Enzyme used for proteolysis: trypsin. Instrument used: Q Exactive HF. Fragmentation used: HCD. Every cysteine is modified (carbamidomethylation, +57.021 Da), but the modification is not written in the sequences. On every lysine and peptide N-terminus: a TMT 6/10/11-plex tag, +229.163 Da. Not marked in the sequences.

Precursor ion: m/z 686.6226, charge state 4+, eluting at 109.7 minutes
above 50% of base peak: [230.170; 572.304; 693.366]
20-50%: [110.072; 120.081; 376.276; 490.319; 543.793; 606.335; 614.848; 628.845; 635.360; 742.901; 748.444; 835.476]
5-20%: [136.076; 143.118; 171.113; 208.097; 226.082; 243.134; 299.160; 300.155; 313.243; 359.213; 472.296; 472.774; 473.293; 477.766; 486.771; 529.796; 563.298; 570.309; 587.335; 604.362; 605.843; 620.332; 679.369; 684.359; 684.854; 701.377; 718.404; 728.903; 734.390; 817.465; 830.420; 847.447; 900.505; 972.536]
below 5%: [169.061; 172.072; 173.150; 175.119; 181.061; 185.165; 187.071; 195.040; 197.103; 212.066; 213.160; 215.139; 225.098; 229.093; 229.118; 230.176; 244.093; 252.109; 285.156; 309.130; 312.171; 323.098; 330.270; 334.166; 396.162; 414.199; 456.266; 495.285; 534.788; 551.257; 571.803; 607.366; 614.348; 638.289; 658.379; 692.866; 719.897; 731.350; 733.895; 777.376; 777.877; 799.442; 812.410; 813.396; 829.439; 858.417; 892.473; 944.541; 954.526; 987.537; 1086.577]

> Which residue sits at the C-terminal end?
Lysine, i.e. K.

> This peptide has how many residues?
Length: 20 residues.

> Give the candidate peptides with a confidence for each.
ELYLSHNGIEVIEGLENNNK
Conf.: very strong, 99%

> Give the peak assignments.
693.366 [b10++], 572.304 [b8++], 230.170 [intact tag], 110.072 [H immonium], 543.793 [b7++], 835.476 [b5], 376.276 [y1], 628.845 [b9++], 742.901 [b11++], 490.319 [y2], 748.444 [b4], 635.360 [b3], 684.854 [b10-NH3++], 604.362 [y3], 718.404 [y4], 472.296 [b2], 486.771 [b6++], 817.465 [b5-H2O], 143.118 [internal GI-CO], 701.377 [y4-NH3], 477.766 [b6-H2O++], 563.298 [b8-H2O++], 684.359 [b10-H2O++], 830.420 [y5-NH3], 359.213 [b1], 243.134 [internal IE], 587.335 [y3-NH3], 972.536 [b6], 734.390 [b11-NH3++], 473.293 [y2-NH3], 300.155 [internal GIE], 620.332 [b9-NH3++], 171.113 [internal GI], 847.447 [y5], 136.076 [Y immonium], 226.082 [internal EN-H2O], 187.071 [internal EG], 285.156 [internal NGI], 215.139 [internal IE-CO], 172.072 [internal NG], 944.541 [a6], 733.895 [b11-H2O++], 252.109 [internal HN], 229.093 [internal NN], 225.098 [internal SH], 414.199 [internal NGIE], 954.526 [b6-H2O], 534.788 [b7-H2O++], 1086.577 [b7], 169.061 [internal EG-H2O], 799.442 [b12++], 309.130 [internal HNG], 197.103 [internal SH-CO], 244.093 [internal EN], 185.165 [internal VI-CO], 607.366 [a3], 892.473 [b14++], 213.160 [internal VI], 229.118 [internal EV], 396.162 [internal SHNG]

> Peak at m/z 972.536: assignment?
mz=972.536; ion=b6; description=the first 6 residues (ELYLSH), charge 1+

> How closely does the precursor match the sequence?
With a calculated m/z of 686.6221, the error comes to +0.7 ppm.

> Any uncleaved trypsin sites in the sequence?
Zero missed sites.

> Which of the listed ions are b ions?
b1, b2, b3, b4, b5, b6, b7, b8, b9, b10, b11, b12 and b14.